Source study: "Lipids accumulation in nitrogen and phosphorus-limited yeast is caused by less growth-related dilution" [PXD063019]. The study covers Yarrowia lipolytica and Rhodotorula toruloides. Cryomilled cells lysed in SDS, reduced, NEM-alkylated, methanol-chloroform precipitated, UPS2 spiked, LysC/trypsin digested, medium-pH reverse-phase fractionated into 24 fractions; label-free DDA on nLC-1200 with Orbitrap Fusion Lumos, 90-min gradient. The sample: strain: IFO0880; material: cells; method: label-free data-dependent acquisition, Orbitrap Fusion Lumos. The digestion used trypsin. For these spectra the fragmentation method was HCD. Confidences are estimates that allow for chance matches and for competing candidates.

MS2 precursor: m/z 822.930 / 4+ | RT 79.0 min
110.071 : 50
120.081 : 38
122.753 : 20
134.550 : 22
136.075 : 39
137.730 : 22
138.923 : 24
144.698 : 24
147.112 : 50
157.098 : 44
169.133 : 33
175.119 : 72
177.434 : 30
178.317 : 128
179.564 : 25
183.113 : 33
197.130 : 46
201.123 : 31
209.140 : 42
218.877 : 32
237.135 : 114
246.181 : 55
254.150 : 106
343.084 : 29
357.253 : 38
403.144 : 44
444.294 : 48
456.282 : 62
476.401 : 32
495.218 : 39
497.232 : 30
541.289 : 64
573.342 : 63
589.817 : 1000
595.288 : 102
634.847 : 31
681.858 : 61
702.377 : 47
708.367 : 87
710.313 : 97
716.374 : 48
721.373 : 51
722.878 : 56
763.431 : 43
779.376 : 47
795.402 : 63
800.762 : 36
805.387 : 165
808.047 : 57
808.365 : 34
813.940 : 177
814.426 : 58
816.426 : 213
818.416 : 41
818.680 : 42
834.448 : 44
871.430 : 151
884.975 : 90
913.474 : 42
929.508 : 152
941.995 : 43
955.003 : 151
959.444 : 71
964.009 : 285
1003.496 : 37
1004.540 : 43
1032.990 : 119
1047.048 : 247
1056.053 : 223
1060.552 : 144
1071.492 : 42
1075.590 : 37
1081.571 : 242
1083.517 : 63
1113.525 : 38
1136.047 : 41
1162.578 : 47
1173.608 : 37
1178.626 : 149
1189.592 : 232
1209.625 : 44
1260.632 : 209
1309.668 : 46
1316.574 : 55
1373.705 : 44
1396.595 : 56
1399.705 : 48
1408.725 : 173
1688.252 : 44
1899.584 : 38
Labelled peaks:
H immonium 110.07
Y immonium 136.08
y1 175.12
internal-TV-H2O 183.11
internal-TV 201.12
internal-VH-CO 209.14
internal-VH 237.14
y9^2 541.29
y10^2 589.82
y5 595.29
y12^2 681.86
y6 708.37
b7 721.37
b15^2 763.43
b8-H2O 816.43
y15^2 818.42
p-NH3^4 818.68
b8 834.45
y7 871.43
b17^2 884.98
b18^2 913.47
b19-H2O^2 955.00
b19^2 964.01
b10 1004.54
b21-H2O^2 1047.05
b21^2 1056.05
b11 1075.59
y9 1081.57
y10 1178.63
Putative IDs:
  ASPHSQLLGIATVHLQDGTPSPPLYLYAGER	firm
Formula: C148H230N40O45 | Backbone bonds with an ion: 15 of 30 | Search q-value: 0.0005 | Measured neutral mass: 3287.691 Da